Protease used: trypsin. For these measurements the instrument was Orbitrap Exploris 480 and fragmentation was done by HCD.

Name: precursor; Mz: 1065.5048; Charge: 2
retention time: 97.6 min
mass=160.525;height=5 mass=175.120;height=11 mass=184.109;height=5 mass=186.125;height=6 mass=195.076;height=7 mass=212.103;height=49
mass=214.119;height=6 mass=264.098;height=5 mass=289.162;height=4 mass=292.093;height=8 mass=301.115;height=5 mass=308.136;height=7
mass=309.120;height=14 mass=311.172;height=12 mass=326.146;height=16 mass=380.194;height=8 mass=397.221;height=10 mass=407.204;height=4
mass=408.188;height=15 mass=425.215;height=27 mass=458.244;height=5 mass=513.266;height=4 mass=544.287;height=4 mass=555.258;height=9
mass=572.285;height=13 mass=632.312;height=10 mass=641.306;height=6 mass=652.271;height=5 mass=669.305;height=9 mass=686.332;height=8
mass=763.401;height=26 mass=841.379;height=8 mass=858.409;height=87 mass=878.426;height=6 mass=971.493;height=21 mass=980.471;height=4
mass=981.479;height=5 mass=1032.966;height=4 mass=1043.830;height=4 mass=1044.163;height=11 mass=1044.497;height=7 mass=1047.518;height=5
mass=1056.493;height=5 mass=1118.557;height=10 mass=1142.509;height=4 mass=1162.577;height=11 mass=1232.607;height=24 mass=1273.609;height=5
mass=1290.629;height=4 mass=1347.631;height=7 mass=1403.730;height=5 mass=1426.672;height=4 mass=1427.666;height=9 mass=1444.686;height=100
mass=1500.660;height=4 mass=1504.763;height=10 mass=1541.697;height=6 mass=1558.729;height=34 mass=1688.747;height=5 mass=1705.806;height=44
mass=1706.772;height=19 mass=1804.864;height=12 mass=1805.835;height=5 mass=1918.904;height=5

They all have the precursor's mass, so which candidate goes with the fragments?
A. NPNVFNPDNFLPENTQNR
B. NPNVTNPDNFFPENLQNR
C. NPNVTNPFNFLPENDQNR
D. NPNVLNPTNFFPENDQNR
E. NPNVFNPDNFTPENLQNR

A fits best. Match counts for b and y ions: 18 for A, 8 for B, 8 for C, 8 for D and 16 for E.

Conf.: secure
Peak labels: y1 at 175.120, y2 at 289.162, y5 at 632.312, y7 at 858.409, y8 at 971.493, y9 at 1118.557, y10 at 1232.607, y11 at 1347.631, y12 at 1444.686, y13 at 1558.729, y14 at 1705.806, y15 at 1804.864, y16 at 1918.904, b2 at 212.103, b3 at 326.146, b4 at 425.215, b5 at 572.285, b6 at 686.332, y7-17 at 841.379, y12-18 at 1426.672, y12-17 at 1427.666, y13-17 at 1541.697, b2-17 at 195.076, b3-18 at 308.136, b3-17 at 309.120, b4-18 at 407.204, b4-17 at 408.188, b5-17 at 555.258, b6-17 at 669.305, a2 at 184.109, a4 at 397.221, a5 at 544.287, precursor-18^2 at 1056.493, internal NV-28 at 186.125, internal NV at 214.119, internal PNV at 311.172, internal PNVF at 458.244
Likely interfering peptide: IVGENITLQGNLDPQDLYK (2+), giving b5 at 513.266, y6 at 763.401, y7 at 878.426, y10 at 1162.577, y11 at 1290.629, y13 at 1504.763